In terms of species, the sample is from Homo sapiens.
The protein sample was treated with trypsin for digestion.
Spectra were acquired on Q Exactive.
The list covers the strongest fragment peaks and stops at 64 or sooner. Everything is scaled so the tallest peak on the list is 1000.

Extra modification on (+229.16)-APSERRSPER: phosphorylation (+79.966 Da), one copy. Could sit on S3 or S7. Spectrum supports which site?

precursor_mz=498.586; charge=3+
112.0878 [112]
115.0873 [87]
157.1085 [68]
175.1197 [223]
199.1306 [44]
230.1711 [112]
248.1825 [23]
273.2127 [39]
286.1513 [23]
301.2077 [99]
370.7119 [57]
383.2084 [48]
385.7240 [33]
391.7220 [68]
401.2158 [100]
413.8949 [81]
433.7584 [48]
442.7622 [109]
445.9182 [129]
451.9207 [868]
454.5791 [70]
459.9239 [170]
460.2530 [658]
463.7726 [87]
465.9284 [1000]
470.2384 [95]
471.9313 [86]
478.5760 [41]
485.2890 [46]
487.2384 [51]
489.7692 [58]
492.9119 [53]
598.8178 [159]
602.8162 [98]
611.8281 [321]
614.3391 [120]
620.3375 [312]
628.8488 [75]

The signal assigned to b6(2+) at 463.7726, b3 at 485.2890 and b4 at 614.3391 is compatible with S7 and not with S3. (+229.16)-APSERRS(+79.97)PER, with S7 as the site.

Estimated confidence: very high, 99%
Identified fragments:
  175.1197 y1
  401.2158 y3
  301.2077 b1
  485.2890 b3
  614.3391 b4
  385.7240 b5(2+)
  463.7726 b6(2+)
  157.1085 y1-H2O
  286.1513 y2-H2O
  383.2084 y3-H2O
  470.2384 y4-H3PO4
  391.7220 y6-H3PO4(2+)
  273.2127 a1
  465.9284 precursor-H3PO4(3+)
  492.9119 precursor-NH3(3+)
  112.0878 imm R-NH3
  230.1711 tag ion